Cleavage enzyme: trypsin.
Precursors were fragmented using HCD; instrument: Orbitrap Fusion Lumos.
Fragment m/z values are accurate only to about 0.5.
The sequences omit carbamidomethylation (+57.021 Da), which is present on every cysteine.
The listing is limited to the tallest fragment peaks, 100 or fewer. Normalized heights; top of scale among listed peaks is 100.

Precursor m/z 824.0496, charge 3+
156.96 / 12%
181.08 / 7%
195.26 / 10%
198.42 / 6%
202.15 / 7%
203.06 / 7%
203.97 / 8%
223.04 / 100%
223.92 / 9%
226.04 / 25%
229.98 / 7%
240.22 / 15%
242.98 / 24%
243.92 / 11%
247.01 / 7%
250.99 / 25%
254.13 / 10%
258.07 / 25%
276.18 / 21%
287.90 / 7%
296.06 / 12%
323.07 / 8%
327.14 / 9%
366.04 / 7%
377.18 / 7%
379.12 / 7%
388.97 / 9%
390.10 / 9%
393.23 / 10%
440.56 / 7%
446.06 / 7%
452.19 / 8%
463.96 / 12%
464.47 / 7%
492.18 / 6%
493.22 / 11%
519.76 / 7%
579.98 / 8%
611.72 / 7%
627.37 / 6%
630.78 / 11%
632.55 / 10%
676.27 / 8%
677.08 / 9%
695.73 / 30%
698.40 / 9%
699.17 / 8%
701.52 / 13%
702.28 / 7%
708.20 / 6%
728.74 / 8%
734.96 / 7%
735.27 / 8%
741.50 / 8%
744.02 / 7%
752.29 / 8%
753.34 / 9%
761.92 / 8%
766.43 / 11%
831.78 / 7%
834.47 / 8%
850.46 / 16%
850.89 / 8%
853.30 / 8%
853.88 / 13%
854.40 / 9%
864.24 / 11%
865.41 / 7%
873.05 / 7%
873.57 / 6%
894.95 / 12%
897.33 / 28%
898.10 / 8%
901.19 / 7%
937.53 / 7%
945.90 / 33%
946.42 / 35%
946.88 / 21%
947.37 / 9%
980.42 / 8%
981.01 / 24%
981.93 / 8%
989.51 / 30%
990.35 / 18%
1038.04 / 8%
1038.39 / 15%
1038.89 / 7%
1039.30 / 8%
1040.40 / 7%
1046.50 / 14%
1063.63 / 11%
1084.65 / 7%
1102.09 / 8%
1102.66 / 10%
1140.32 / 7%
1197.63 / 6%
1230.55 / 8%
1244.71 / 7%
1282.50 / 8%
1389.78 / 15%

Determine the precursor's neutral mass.
It comes to 2469.127 Da, via (m/z − 1.00728) × 3.

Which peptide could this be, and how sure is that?
SYQNSPSSDDGIRPLPEYSTEK
Reliability: very high, 99%
Alternatives: none found

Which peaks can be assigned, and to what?
223.04 [a2] | 250.99 [b2] | 258.07 [y2-H2O] | 276.18 [y2] | 377.18 [y3] | 379.12 [b3] | 493.22 [b4] | 627.37 [y5] | 698.40 [y19+++] | 853.30 [y7] | 853.88 [y15++] | 897.33 [y16++] | 946.42 [y17++] | 989.51 [y18++] | 1046.50 [y19++ or y9-NH3] | 1063.63 [y9] | 1389.78 [y12]